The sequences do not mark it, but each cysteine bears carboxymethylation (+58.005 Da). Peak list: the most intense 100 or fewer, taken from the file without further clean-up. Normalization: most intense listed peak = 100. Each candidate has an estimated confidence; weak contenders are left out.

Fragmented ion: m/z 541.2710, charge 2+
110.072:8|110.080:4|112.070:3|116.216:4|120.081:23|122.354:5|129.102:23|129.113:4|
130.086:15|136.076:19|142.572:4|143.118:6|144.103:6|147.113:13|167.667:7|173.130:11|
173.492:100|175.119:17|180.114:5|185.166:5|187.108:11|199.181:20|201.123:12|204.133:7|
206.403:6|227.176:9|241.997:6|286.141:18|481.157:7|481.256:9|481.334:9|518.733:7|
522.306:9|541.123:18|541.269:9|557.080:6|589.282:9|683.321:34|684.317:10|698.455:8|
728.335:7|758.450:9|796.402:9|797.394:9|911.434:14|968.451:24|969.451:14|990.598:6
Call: LGDICFSLR, 0.99
Mods: only the fixed ones | Formula: C47H76N12O15S | Mass error: +0.1 ppm | Explained intensity: 30% | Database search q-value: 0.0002 | Observed mass: 1080.527 Da | Order not shown by the fragments: F6-L8
Explained peaks:
ion	m/z
y1	175.119
y4	522.306
y5	683.321
y6	796.402
y7	911.434
y8	968.451
b3	286.141
a2	143.118
p++	541.269
imm(F)	120.081
imm(R)	129.113
y8 13C	969.451

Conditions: The analysed material came from Homo sapiens. The sample: material: immortalized podocytes, streptavidin pulldown; treatment: BioID bait Rac1; genotype: nucleotide-free mutant. Peptides were generated by digestion with trypsin. The instrument used was Orbitrap Fusion.